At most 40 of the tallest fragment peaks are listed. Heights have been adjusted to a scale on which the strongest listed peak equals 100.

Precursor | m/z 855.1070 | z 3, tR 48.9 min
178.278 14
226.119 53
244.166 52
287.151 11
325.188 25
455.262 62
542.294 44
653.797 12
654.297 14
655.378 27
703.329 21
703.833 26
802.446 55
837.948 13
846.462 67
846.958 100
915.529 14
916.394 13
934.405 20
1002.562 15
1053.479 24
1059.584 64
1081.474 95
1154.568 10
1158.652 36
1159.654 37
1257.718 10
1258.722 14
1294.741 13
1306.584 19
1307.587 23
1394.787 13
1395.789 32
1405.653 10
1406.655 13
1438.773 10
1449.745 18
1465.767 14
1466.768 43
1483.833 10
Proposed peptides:
  RISGEC[+57.0215]GSSFPQVVGSLFLSPGGPK [99%]
Mods: carbamidomethylation on C6
Formula: C113H179N31O35S
Theoretical neutral mass: 2562.2901 Da
Protein match: HAUS augmin-like complex subunit 6 (HAUS6, Q7Z4H7)
Protein positions: 99-123
Species: Homo sapiens
Measured neutral mass: 2562.299 Da
Ion assignments: internal PQ 226.12 | y_2 244.17 | internal PQV 325.19 | y_5 455.26 | y_6 542.29 | b_12++ 653.80 | b_12++ iso1 654.30 | y_7 655.38 | y_8 802.45 | y_9 915.53 | b_9-H2O 916.39 | b_9 934.41 | y_10 1002.56 | a_10 1053.48 | y_11 1059.58 | b_10 1081.47 | y_12 1158.65 | y_12 iso1 1159.65 | y_13 1257.72 | y_13 iso1 1258.72 | b_12 1306.58 | b_12 iso1 1307.59 | b_13 1405.65 | b_13 iso1 1406.66

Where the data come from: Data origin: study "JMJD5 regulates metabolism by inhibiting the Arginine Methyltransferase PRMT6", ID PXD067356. Species listed for the study: Homo sapiens and Mus musculus. The peptides result from digestion with trypsin. Fragmentation by HCD; spectra measured on Orbitrap Fusion Lumos.